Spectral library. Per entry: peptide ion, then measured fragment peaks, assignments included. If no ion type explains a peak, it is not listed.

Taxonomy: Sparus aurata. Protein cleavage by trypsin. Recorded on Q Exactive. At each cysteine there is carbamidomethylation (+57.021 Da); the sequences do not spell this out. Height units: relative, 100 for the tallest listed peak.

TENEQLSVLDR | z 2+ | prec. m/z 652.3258
101.071 100 immonium Q
102.055 60 immonium E
175.118 88 y1
203.101 91 a2
231.096 77 b2
345.138 22 b3
403.227 30 y3
502.295 23 y4
589.326 95 y5
702.409 69 y6
830.468 54 y7
959.515 40 y8
1073.550 67 y9
Posterior probability: 0.99